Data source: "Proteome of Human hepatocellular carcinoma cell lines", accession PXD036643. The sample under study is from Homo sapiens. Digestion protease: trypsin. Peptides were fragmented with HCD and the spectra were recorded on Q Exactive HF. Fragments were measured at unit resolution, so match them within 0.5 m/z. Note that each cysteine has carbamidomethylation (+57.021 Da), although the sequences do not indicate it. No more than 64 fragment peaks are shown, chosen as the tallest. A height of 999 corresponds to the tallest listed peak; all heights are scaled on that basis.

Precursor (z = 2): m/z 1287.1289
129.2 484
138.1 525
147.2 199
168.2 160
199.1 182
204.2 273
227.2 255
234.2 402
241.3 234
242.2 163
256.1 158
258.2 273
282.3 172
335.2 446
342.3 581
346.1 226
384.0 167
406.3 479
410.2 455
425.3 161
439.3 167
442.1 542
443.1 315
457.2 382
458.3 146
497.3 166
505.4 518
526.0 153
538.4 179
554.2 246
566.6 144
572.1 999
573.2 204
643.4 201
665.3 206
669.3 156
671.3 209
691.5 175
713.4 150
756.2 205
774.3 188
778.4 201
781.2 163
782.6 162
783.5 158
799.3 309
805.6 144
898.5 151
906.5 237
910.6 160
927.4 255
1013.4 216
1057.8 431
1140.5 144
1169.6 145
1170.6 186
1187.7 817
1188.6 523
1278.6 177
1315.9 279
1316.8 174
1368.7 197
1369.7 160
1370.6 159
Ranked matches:
- QESDPEDDDVKKPALQSSVVATSK (prob. 99%)
Theoretical neutral mass: 2572.2504 Da
Precursor mass error: -2.8 ppm
Matched intensity: 42%
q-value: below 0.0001
Source protein: Pinin (PNN, Q9H307)
Organism: Homo sapiens
Order not shown by the fragments: Q1-E2, S3-D4, P5-K11, P13-L15, S18-V19
Peak labels: y1 147.2; y2 234.2; y3 335.2; y4 406.3; y5 505.4; y7 691.5; y8 778.4; y9 906.5; y12 1187.7; y13 1315.9; y20++ 1057.8; b2 258.2; y1-H2O 129.2; b2-NH3 241.3; b4-H2O 442.1; b6-NH3 669.3; b9-H2O 1013.4; b12-H2O 1368.7; b22++ or y12-NH3 1170.6; y12 isotope 1188.6; y13 isotope 1316.8